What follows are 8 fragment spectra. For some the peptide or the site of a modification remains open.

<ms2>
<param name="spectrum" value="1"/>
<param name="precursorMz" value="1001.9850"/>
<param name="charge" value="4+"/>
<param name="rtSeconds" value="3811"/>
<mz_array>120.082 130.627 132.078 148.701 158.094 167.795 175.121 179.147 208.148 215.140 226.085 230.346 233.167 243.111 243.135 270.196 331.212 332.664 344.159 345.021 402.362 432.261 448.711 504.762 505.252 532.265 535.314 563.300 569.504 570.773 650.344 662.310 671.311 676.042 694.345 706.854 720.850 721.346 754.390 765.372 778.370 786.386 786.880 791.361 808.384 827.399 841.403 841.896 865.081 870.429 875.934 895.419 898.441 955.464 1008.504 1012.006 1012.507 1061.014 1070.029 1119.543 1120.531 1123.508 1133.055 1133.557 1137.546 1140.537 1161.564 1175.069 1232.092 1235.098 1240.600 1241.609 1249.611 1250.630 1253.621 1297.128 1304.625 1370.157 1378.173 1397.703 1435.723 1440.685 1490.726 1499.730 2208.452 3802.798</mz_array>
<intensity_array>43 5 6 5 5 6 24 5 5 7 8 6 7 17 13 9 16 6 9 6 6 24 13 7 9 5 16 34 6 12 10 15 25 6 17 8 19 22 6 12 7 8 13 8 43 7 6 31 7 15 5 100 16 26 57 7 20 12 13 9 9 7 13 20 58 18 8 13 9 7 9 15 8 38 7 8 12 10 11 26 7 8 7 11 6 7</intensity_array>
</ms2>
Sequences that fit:
#1 IRHQN(+0.98)DMLMSNVNQINLNQTNQFLELSNMMTGVR (0.95)
Precursor mass error: -0.4 ppm
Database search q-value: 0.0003
Precursor neutral mass: 4003.911 Da
Peaks accounted for: 895.419 y8+, 1137.546 y10+, 1008.504 y9+, 120.082 F immonium, 808.384 y7+, 1250.630 y11+, 563.300 y5+, 841.896 b14++, 1397.703 y12+, 955.464 b16++, 671.311 b11++, 432.261 y4+, 175.121 y1+, 721.346 b12++ M+1, 1133.557 b19++ M+1, 720.850 b12++, 1140.537 b9+, 243.111 internal-NQ, 694.345 y6+, 331.212 y3+, 535.314 b4+, 898.441 b15++, 662.310 b11-H2O++, 243.135 internal-LE, 448.711 b7++, 1175.069 b20-NH3++, 1133.055 b19++, 765.372 b6+, 570.773 b9++, 1304.625 b22++, 1378.173 b23++, 650.344 b5+, 270.196 b2+, 1119.543 y10-H2O+, 1232.092 b21-NH3++, 1240.600 b21++, 505.252 b8++, 344.159 internal-NQT, 1120.531 y10-NH3+, 791.361 y7-NH3+, 1440.685 b12+, 1490.726 b25-NH3++, 827.399 b21+++, 1012.006 b17++, 504.762 y9++, 1123.508 b9-NH3+, 215.140 internal-LE-CO, 158.094 y1-NH3+

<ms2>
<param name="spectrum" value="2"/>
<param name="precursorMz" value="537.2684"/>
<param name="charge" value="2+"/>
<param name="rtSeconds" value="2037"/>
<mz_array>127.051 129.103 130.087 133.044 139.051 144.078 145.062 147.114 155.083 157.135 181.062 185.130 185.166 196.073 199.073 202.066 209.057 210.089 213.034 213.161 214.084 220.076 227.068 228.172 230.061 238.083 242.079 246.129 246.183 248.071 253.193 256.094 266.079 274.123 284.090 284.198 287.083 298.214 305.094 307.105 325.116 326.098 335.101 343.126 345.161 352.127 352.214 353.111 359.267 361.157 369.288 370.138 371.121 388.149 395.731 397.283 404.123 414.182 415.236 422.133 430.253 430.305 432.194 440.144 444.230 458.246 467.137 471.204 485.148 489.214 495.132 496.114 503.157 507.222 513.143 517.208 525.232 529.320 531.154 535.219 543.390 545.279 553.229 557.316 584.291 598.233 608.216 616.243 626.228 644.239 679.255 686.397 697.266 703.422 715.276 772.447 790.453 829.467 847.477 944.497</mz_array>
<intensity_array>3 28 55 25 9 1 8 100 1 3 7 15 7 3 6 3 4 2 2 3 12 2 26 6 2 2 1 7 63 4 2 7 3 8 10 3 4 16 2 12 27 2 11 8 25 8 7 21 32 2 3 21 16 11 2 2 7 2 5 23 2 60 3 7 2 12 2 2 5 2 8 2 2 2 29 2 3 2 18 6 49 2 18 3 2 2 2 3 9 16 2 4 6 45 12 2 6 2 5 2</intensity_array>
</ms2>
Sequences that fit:
#1 ED(-18.01)GSC(+57.02)LALVK (0.60)
#2 E(-18.01)DGSC(+57.02)LALVK (0.30)
Precursor neutral mass: 1072.522 Da
Peaks accounted for for the first candidate: 147.114 y1+, 246.183 y2+, 430.305 y4+, 130.087 y1-NH3+, 543.390 y5+, 703.422 y6+, 359.267 y3+, 513.143 b5-H2O+, 129.103 y1-H2O+, 227.068 b2+, 133.044 C(cam) immonium, 345.161 internal-C(+57.02)LA, 353.111 b4-H2O+, 531.154 b5+, 644.239 b6+, 371.121 b4+, 298.214 internal-LAL, 185.130 internal-LA, 715.276 b7+, 458.246 internal-C(+57.02)LAL, 284.090 b3+, 626.228 b6-H2O+, 145.062 internal-GS, 343.126 a4+, 274.123 internal-C(+57.02)L, 185.166 internal-LV-CO, 352.214 y6++, 256.094 a3+, 246.129 internal-C(+57.02)L-CO, 697.266 b7-H2O+, 228.172 y2-H2O+, 199.073 a2+, 790.453 y7+, 847.477 y8+, 415.236 y8-H2O++, 287.083 internal-GSC(+57.02)-H2O, 248.071 internal-SC(+57.02), 686.397 y6-NH3+, 209.057 b2-H2O+, 157.135 internal-LA-CO, 284.198 internal-ALV, 213.161 internal-LV, 127.051 internal-GS-H2O, 616.243 a6+, 266.079 b3-H2O+, 432.194 internal-SC(+57.02)LA, 397.283 internal-LALV, 230.061 internal-SC(+57.02)-H2O, 395.731 y7++, 944.497 y9+, 305.094 internal-GSC(+57.02), 361.157 internal-SC(+57.02)L, 772.447 y7-H2O+, 220.076 internal-SC(+57.02)-CO, 503.157 a5+, 829.467 y8-H2O+, 242.079 internal-D(-18.01)GS

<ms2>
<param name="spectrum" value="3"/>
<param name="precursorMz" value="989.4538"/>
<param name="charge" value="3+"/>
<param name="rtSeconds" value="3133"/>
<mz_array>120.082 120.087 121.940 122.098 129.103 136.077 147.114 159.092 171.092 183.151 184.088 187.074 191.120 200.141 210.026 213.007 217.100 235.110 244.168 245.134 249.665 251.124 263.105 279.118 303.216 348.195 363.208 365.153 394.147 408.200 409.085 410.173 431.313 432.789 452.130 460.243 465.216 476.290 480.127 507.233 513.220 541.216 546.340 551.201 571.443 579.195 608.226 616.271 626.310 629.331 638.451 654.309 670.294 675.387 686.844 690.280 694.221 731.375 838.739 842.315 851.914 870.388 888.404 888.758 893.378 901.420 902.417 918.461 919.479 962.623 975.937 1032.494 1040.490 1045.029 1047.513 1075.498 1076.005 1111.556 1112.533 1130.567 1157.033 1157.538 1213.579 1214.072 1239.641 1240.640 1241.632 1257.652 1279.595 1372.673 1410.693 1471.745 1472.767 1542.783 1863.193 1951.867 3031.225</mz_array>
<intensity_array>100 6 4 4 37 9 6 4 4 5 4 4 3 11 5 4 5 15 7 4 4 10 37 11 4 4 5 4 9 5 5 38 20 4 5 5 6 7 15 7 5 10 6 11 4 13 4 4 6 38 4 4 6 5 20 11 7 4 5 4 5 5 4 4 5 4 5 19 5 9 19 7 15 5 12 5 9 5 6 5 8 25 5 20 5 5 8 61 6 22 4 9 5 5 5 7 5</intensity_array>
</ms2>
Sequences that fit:
#1 FDFMLYAKPC(+47.98)C(+57.02)AVDPIENEEDRKK (0.90)
Precursor mass error: +3.4 ppm
Precursor neutral mass: 2965.340 Da
Peaks accounted for: 120.082 F immonium, 1257.652 y10+, 410.173 b3+, 629.331 y10++, 129.103 y1-H2O+, 263.105 b2+, 1372.673 y11+, 686.844 y11++, 431.313 y3+, 975.937 y16++, 918.461 y7+, 480.127 internal-PC(+47.98)C(+57.02)A, 235.110 a2+, 579.195 internal-PC(+47.98)C(+57.02)AV, 1047.513 y8+, 200.141 internal-AK, 279.118 internal-FM, 251.124 internal-FM-CO, 541.216 b4+, 394.147 internal-DFM, 1471.745 y12+, 136.077 Y immonium, 1076.005 y18++ M+1, 1157.033 y19++, 694.221 internal-PC(+47.98)C(+57.02)AVD, 507.233 internal-DFML, 476.290 internal-LYAK, 546.340 y4+, 147.114 y1+, 1075.498 y18++, 1542.783 y13+, 1240.640 y10-NH3+, 851.914 y14++, 1213.579 y20++, 409.085 internal-PC(+47.98)C(+57.02), 408.200 internal-MLY, 675.387 y5+, 363.208 internal-YAK, 1239.641 y10-H2O+, 513.220 a4+, 870.388 b7-H2O+, 888.404 b7+, 654.309 b5+, 245.134 internal-ML, 348.195 internal-LYA

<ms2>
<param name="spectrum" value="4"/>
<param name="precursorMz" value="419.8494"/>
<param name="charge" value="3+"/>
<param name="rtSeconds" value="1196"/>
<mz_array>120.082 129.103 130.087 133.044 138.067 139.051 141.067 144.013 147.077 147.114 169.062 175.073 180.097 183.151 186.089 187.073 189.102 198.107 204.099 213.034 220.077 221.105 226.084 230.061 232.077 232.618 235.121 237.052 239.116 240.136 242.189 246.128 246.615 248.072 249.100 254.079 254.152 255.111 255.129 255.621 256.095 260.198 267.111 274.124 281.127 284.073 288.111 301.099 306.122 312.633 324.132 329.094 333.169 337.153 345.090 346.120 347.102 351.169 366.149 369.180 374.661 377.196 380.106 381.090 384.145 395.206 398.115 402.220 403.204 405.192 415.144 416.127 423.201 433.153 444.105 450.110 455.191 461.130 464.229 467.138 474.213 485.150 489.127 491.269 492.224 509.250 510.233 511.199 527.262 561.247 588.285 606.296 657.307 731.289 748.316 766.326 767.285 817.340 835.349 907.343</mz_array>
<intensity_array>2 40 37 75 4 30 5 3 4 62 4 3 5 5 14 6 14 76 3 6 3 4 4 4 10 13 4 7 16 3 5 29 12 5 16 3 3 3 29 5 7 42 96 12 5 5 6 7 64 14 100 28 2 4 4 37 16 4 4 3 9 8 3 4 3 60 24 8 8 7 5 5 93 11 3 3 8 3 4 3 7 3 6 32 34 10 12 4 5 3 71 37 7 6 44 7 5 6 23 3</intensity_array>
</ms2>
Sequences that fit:
#1 HEGVSC(+57.02)D(-18.01)AC(+57.02)LK (0.85)
#2 HEGVS(-18.01)C(+57.02)DAC(+57.02)LK (0.05)
Precursor mass error: -1.1 ppm
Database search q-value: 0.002
Precursor neutral mass: 1256.526 Da
Peaks accounted for for the first candidate: 324.132 b3+, 267.111 b2+, 423.201 b4+, 133.044 C(cam) immonium, 588.285 y5+, 306.122 b3-H2O+, 147.114 y1+, 395.206 a4+, 748.316 y6+, 260.198 y2+, 129.103 y1-H2O+, 130.087 y1-NH3+, 492.224 b5-H2O+, 491.269 y4+, 246.128 internal-C(+57.02)L-CO, 329.094 internal-C(+57.02)D(-18.01)A, 835.349 y7+, 239.116 a2+, 249.100 b2-H2O+, 510.233 b5+, 246.615 b5-H2O++, 274.124 internal-C(+57.02)L, 232.077 internal-AC(+57.02), 374.661 y6++, 402.220 y3-H2O+, 403.204 y3-NH3+, 405.192 b4-H2O+, 731.289 y6-NH3+, 817.340 y7-H2O+, 187.073 internal-EG, 489.127 internal-C(+57.02)D(-18.01)AC(+57.02), 248.072 internal-SC(+57.02), 242.189 y2-H2O+, 416.127 internal-SC(+57.02)D(-18.01)A, 255.621 b5++, 141.067 internal-D(-18.01)A-CO, 767.285 b7+, 366.149 y6-NH3++, 230.061 internal-SC(+57.02)-H2O, 345.090 internal-SC(+57.02)D(-18.01), 169.062 internal-D(-18.01)A, 384.145 b7++, 220.077 internal-SC(+57.02)-CO

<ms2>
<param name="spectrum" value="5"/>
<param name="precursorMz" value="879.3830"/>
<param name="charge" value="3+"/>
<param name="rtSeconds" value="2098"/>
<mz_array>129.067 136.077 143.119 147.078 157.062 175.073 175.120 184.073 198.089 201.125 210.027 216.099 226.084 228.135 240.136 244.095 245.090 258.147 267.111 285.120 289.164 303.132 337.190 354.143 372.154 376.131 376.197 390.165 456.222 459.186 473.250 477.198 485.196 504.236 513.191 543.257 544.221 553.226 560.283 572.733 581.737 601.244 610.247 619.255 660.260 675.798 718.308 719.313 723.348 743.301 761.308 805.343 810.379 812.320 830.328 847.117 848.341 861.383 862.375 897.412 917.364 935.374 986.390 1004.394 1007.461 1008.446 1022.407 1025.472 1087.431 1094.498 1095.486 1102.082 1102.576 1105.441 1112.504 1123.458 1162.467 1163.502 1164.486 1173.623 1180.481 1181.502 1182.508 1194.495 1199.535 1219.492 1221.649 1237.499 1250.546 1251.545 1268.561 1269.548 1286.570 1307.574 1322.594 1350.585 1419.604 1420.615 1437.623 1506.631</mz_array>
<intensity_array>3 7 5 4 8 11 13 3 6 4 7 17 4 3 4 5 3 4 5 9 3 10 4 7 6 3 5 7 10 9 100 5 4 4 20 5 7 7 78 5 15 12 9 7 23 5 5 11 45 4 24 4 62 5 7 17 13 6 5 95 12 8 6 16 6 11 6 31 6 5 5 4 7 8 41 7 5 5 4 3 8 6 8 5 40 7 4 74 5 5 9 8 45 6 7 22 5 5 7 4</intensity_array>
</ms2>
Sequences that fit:
#1 (+43.01)-SNMHFTSSSTGGLSSSQSSYSPSNR (0.55)
Precursor neutral mass: 2635.127 Da
Peaks accounted for: 473.250 y4+, 897.412 y8+, 560.283 y5+, 1237.499 b12+, 810.379 y7+, 723.348 y6+, 1286.570 y12+, 1112.504 y10+, 1199.535 y11+, 1025.472 y9+, 761.308 b6+, 660.260 b5+, 1350.585 b13+, 513.191 b4+, 216.099 internal-SQ, 1004.394 b9-H2O+, 581.737 b11-H2O++, 848.341 b7+, 175.120 y1+, 917.364 b8-H2O+, 1008.446 y9-NH3+, 719.313 b14++, 175.073 internal-SS, 456.222 y4-NH3+, 303.132 internal-SSQ, 285.120 internal-SSQ-H2O, 459.186 b8-H2O++, 1268.561 y12-H2O+, 610.247 b12-H2O++, 1105.441 b10-H2O+, 1269.548 y12-NH3+, 157.062 internal-SS-H2O, 1180.481 b11+, 1182.508 y11-NH3+, 935.374 b8+, 830.328 b7-H2O+, 390.165 internal-SSSQ, 553.226 b10-H2O++, 136.077 Y immonium, 1219.492 b12-H2O+, 1123.458 b10+, 1437.623 b14+, 1322.594 a13+, 619.255 b12++, 372.154 b6-H2O++, 1022.407 b9+, 198.089 internal-SQ-H2O, 1007.461 y9-H2O+, 1094.498 y10-H2O+, 1095.486 y10-NH3+, 1420.615 b14-H2O+ M+1, 1419.604 b14-H2O+, 675.798 b13++, 1162.467 b11-H2O+, 376.197 y3+, 543.257 y5-NH3+, 1506.631 b15-H2O+, 485.196 a4+, 504.236 y9-H2O++, 240.136 internal-GLS-H2O, 258.147 internal-GLS, 201.125 internal-LS, 743.301 b6-H2O+, 147.078 internal-SS-CO, 376.131 b3+, 228.135 internal-GGL, 245.090 b2+, 289.164 y2+

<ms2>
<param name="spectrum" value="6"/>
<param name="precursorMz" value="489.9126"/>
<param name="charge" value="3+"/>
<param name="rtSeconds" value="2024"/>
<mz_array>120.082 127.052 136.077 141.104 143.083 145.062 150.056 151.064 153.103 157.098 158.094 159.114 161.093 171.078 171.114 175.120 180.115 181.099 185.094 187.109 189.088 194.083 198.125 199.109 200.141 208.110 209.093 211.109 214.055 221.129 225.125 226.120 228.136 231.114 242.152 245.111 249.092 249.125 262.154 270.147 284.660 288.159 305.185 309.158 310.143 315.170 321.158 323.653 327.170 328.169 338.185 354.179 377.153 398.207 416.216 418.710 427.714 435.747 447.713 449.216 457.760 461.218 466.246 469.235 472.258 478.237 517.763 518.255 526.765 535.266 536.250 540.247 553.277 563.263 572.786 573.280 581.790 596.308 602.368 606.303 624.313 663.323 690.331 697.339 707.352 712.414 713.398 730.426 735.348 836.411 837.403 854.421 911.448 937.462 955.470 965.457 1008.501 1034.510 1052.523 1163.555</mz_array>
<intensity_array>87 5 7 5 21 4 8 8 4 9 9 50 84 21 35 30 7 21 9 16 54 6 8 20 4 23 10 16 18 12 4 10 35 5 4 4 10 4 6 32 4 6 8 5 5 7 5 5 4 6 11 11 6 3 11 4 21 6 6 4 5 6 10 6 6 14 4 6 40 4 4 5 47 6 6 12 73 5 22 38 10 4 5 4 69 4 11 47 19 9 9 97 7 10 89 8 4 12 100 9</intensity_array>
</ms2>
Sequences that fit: unidentified
Precursor neutral mass: 1466.716 Da

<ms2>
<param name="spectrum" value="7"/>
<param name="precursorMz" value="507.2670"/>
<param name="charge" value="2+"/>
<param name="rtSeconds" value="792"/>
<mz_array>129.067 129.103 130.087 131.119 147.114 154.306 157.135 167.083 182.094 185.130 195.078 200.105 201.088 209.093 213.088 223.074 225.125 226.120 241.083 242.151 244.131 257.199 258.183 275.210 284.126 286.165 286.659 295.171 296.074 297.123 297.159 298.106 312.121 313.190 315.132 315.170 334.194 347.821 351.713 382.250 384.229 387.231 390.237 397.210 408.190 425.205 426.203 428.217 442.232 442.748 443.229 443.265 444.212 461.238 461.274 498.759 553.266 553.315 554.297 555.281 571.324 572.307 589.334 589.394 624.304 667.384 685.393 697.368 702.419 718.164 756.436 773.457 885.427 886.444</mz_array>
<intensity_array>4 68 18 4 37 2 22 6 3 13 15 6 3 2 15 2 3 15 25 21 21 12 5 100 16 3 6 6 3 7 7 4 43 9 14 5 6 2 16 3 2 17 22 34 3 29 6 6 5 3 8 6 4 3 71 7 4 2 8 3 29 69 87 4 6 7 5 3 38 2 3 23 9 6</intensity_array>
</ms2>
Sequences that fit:
#1 (-18.01)-EEALQADKK (0.75)
Precursor neutral mass: 1012.519 Da
Peaks accounted for: 275.210 y2+, 589.334 y5+, 461.274 y4+, 572.307 y5-NH3+, 129.103 y1-H2O+, 312.121 b3+, 702.419 y6+, 147.114 y1+, 397.210 a4+, 571.324 y5-H2O+, 425.205 b4+, 241.083 b2+, 773.457 y7+, 390.237 y3+, 157.135 internal-AL-CO, 242.151 internal-LQ, 244.131 internal-DK, 130.087 y1-NH3+, 387.231 y7++, 284.126 a3+, 351.713 y6++, 213.088 a2+, 315.132 internal-QAD, 185.130 internal-AL, 257.199 y2-H2O+, 313.190 internal-ALQ, 443.229 internal-QADK, 498.759 p-NH3++, 286.659 y5-NH3++, 200.105 internal-QA, 443.265 y4-H2O+, 428.217 internal-LQAD, 624.304 b6+, 295.171 y5++, 258.183 y2-NH3+, 315.170 internal-ADK, 442.232 internal-EALQ, 685.393 y6-NH3+, 553.266 b5+, 442.748 y8-H2O++, 756.436 y7-NH3+, 286.165 y5-H2O++, 201.088 internal-EA, 223.074 b2-H2O+, 384.229 internal-ALQA

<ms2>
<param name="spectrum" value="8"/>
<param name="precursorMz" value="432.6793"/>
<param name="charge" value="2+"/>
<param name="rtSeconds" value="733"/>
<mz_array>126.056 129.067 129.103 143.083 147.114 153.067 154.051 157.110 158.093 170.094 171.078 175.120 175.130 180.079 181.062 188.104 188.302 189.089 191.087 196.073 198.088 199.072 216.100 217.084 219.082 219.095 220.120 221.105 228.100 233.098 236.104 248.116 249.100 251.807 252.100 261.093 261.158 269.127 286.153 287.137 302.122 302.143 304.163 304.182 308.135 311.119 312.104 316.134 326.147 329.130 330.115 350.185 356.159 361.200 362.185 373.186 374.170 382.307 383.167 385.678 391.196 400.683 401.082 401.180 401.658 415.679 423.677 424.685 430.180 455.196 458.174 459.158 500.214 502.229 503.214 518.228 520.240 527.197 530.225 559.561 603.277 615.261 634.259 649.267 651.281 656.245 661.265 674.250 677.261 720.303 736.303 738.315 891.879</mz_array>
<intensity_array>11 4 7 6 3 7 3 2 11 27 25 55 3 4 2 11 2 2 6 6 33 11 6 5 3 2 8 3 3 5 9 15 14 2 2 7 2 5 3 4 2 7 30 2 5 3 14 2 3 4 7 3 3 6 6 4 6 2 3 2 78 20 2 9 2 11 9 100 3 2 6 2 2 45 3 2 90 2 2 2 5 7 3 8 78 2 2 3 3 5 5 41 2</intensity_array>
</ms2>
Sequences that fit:
#1 QS(-18.01)M(+15.99)ESER (0.65)
#2 QSM(+15.99)E(-18.01)SER (0.25)
Precursor neutral mass: 863.344 Da
Peaks accounted for for the first candidate: 520.240 y4+, 391.196 y3+, 175.120 y1+, 502.229 y4-H2O+, 198.088 b2+, 304.163 y2+, 170.094 a2+, 400.683 p-CH4SO++, 199.072 internal-ES-H2O, 158.093 y1-NH3+, 423.677 p-H2O++, 649.267 y5-H2O+, 374.170 y3-NH3+, 736.303 y6+, 603.277 y5-CH4SO+, 217.084 internal-ES, 287.137 y2-NH3+, 373.186 y3-H2O+, 180.079 b2-H2O+, 286.153 y2-H2O+, 503.214 y4-NH3+, 189.089 internal-ES-CO, 181.062 b2-NH3+, 157.110 y1-H2O+

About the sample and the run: Digestion was done with trypsin. Measured on Orbitrap Exploris 480 (HCD).